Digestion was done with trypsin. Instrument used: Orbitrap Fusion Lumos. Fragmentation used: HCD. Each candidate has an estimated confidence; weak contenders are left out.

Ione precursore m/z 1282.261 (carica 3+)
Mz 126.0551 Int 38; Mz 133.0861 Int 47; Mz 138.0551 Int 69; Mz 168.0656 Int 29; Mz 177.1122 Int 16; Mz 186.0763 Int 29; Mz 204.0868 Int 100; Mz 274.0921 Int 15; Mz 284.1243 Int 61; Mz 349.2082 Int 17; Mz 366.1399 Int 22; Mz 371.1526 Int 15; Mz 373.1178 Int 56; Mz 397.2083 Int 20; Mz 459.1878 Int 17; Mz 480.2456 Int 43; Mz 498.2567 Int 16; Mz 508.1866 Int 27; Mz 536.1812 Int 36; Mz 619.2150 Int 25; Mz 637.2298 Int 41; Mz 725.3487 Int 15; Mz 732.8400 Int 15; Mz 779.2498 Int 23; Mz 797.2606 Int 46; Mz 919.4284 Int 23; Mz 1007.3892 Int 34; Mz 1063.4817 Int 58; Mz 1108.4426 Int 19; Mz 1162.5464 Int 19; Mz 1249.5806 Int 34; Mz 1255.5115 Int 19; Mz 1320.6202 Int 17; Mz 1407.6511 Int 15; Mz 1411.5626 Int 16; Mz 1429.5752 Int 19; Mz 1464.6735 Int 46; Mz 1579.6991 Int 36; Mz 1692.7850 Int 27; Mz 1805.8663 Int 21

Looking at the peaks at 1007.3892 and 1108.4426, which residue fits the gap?
The difference is 101.0534, which corresponds to threonine (T), residue mass 101.0477.

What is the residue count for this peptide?
Peptide length = 35 residues.

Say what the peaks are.
349.2082,y3 +TTK
725.3487,y6 +NFD
919.4284,y7 +H[Carbamidomethyl]
1063.4817,y9 +GS
1162.5464,y10 +V
1249.5806,y11 +S
1320.6202,y12 +A
1407.6511,y13 +S
1464.6735,y14 +G
732.8400,y14++
1579.6991,y15 +D
1692.7850,y16 +L
1805.8663,y17 +L
373.1178,b3 +C[Carbamidomethyl]PD
536.1812,b4 +Y
637.2298,b5 +T
797.2606,b6 +C[Carbamidomethyl]
1007.3892,b8 +PI
1108.4426,b9 +T
1255.5115,b10 +F
1429.5752,b12 +SS
619.2150,b5-H2O
779.2498,b6-H2O
1411.5626,b12-H2O
508.1866,a4
284.1243,internal-PAD
397.2083,internal-PADI
498.2567,internal-PADIT

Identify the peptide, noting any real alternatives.
C[Carbamidomethyl]PDYTC[Carbamidomethyl]PITFSSPADITILLDGSASVGSH[Carbamidomethyl]NFDTTK
Reliability: 90%

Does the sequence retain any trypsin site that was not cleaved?
No site was missed.

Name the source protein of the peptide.
Collagen alpha-1(VI) chain (COL6A1, P12109), residues 815 to 849.